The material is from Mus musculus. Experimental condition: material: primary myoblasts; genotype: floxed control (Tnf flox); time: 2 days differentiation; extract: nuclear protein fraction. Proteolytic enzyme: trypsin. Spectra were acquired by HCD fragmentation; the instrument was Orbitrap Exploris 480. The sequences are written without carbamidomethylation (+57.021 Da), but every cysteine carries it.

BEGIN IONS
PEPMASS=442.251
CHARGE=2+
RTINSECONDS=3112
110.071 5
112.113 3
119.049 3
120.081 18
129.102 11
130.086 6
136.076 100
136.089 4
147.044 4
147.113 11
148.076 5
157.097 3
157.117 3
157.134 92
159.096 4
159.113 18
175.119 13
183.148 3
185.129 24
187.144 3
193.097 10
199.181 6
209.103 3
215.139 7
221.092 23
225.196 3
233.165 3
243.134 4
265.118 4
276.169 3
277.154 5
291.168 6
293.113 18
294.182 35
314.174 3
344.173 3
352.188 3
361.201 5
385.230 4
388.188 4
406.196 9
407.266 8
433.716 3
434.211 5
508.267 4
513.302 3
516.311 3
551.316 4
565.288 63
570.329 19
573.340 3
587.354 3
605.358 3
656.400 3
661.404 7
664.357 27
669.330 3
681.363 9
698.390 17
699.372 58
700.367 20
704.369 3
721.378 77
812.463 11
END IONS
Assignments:
- 120.081: F immonium
- 129.102: y1-H2O
- 130.086: y1-NH3
- 136.076: Y immonium
- 147.113: y1
- 157.134: a2
- 185.129: b2
- 215.139: internal-LE-CO
- 243.134: internal-LE
- 265.118: internal-EY-CO
- 276.169: y2-H2O
- 277.154: y2-NH3
- 293.113: internal-EY
- 294.182: y2
- 314.174: b3
- 388.188: internal-LEY-H2O
- 406.196: internal-LEY
- 407.266: y3
- 570.329: y4
- 681.363: y5-H2O
- 699.372: y5
- 812.463: y6
Sequence: ALEYIFK (98%)
Mods: none
Monoisotopic mass: 882.4851 Da
Bond coverage: 6 of 6
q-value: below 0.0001
Neutral mass: 882.487 Da
Order taken from the database: none